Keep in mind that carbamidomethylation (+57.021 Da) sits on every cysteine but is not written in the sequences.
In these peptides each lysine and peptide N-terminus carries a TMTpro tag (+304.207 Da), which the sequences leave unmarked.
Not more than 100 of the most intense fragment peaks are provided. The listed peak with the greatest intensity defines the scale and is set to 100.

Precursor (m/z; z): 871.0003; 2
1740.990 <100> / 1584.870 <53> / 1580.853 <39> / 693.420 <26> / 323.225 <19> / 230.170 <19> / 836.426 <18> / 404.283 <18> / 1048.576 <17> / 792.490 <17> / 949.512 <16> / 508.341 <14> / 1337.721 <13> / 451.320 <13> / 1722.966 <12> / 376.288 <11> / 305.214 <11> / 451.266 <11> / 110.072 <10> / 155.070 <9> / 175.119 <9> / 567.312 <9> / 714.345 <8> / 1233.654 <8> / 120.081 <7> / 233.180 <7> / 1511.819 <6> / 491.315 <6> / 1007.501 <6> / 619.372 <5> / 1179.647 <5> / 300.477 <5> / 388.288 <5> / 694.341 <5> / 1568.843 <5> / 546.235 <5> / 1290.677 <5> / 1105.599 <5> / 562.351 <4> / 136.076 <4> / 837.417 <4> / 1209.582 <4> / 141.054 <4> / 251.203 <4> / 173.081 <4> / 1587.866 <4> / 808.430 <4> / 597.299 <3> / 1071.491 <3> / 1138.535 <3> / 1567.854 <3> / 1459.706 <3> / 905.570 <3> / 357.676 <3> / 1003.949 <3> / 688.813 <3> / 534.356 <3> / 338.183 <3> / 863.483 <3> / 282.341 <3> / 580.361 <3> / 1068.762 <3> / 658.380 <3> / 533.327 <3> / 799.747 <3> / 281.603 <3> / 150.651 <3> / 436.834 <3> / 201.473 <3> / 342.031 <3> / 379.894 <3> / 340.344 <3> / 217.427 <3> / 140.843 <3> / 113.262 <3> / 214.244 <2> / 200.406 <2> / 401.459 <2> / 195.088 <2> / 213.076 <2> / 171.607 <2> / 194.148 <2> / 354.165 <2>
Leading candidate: VSACNIVGQGK, confident
PTMs: only the fixed ones; Monoisotopic mass: 1739.9849 Da; Taxon: Python bivittatus; Neutral mass: 1739.986 Da
Ions assigned: 451.320 [y1], 508.341 [y2], 693.420 [y4], 792.490 [y5], 905.570 [y6], 1179.647 [y8], 1337.721 [y10], 404.283 [b1], 491.315 [b2], 562.351 [b3], 836.426 [b5], 949.512 [b6], 1048.576 [b7], 1105.599 [b8], 1233.654 [b9], 1290.677 [b10], 619.372 [y3-NH3], 376.288 [a1], 534.356 [a3], 808.430 [a5], 1740.990 [p], 305.214 [whole tag]

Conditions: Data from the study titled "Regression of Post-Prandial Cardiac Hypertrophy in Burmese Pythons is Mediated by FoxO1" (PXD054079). Taxonomy: Python bivittatus. Proteolysis was carried out with trypsin. What were the spectra measured on? Q Exactive HF-X. Multiply charged fragments may be listed at their singly charged m/z, since the data were charge-deconvoluted.